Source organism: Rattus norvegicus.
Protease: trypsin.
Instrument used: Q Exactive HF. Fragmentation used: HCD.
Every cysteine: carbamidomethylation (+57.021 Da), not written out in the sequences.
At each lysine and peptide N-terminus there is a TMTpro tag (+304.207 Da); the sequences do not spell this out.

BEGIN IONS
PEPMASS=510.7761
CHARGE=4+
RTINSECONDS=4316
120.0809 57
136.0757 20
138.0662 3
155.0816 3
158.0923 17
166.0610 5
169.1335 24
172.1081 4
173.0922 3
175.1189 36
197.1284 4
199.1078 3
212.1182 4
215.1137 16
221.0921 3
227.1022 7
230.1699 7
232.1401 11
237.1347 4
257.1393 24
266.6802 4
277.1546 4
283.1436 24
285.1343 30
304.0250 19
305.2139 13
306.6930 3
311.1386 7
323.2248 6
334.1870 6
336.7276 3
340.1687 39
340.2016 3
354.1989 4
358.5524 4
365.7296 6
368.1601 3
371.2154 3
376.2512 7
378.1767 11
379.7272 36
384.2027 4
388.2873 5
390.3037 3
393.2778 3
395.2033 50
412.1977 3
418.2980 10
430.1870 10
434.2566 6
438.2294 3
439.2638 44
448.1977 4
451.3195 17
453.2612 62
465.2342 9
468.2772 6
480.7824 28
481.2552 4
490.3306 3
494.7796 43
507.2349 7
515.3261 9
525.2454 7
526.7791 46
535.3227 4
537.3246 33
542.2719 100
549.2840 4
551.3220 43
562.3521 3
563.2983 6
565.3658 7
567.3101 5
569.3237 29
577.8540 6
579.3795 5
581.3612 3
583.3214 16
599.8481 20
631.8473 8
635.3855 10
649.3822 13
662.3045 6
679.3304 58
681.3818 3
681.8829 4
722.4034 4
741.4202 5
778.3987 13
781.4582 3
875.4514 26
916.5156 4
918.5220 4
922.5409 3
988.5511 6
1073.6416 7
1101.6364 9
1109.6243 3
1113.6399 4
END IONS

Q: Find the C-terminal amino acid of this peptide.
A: Arginine (R).

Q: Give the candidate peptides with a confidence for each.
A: ARPEFM(ox)LPVHFYGR, secure

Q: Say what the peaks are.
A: 175.1189 = y1+, 232.1401 = y2+, 395.2033 = y3+, 542.2719 = y4+, 679.3304 = y5+, 340.1687 = y5++, 778.3987 = y6+, 875.4514 = y7+, 438.2294 = y7++, 376.2512 = b1+, 266.6802 = b2++, 379.7272 = b4++, 453.2612 = b5++, 526.7791 = b6++, 583.3214 = b7++, 631.8473 = b8++, 681.3818 = b9++, 158.0923 = y1-NH3+, 215.1137 = y2-NH3+, 378.1767 = y3-NH3+, 525.2454 = y4-NH3+, 662.3045 = y5-NH3+, 515.3261 = b2-NH3+, 306.6930 = b3-NH3++, 741.4202 = b4-NH3+, 371.2154 = b4-NH3++, 988.5511 = b6-CH4SO+, 1101.6364 = b7-CH4SO+, 494.7796 = precursor-CH4SO++++, 169.1335 = internal-PV-CO, 197.1284 = internal-PV, 199.1078 = internal-PE-CO, 221.0921 = internal-YG, 227.1022 = internal-PE, 237.1347 = internal-VH, 257.1393 = internal-HF-CO, 283.1436 = internal-FY-CO, 285.1343 = internal-HF, 311.1386 = internal-FY, 334.1870 = internal-PVH, 368.1601 = internal-FYG, 384.2027 = internal-VHF, 448.1977 = internal-HFY, 481.2552 = internal-PVHF, 120.0809 = imm F, 136.0757 = imm Y, 305.2139 = whole tag, 681.8829 = b9++ isotope

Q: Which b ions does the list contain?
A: b1, b2, b4, b5, b6, b7, b8 and b9.